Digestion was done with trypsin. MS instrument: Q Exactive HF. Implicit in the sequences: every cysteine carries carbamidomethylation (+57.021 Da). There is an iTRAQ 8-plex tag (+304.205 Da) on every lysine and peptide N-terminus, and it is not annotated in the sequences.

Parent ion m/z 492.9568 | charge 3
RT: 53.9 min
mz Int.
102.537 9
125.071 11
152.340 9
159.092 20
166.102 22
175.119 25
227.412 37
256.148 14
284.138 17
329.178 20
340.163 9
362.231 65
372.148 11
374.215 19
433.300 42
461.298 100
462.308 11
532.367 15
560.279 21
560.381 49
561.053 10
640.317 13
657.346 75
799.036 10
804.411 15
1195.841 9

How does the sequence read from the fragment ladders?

The precursor is at m/z 492.9568, its charge is 3+, and its neutral mass is 1475.849 Da.

y-ion series, C-terminus onward, starting at 19.018 (water plus a proton):
y1 175.119: +156.101 = R
y3 374.215: +199.096 = a gap that could be A + Q
y5 657.346: +283.131 = a gap that could be P + W
y6 804.411: +147.065 = F
Whole peptide (MH+) minus the last y ion: 672.44 = a stretch of undetermined residues

Starting from a proton (1.007), the b series reads from the N-terminus:
b1 362.231: +361.224 = G with the terminal +304.21
b2 461.298: +99.067 = V
b3 560.381: +99.083 = V

Between the cleavages of b 560.381 and y 804.411, by the precursor mass: 113.07 = L/I

Combined: GVVLF{283.131}{199.096}R. These steps give only the mass of each gap. Leu and Ile weigh the same, so both are written L.

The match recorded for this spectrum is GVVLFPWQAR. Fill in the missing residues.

PW accounts for the 283.131 gap (calc. 283.132).
QA accounts for the 199.096 gap (calc. 199.096).
Peptide mass: 1475.856 Da (calculated).

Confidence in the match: 99%
Peak annotations: W immonium (159.092); y1 (175.119); PW internal (284.138); y5 2+ (329.178); b1 (362.231); y3 (374.215); a2 (433.300); b2 (461.298); a3 (532.367); b3 (560.381); y5-NH3 (640.317); y5 (657.346); y6 (804.411)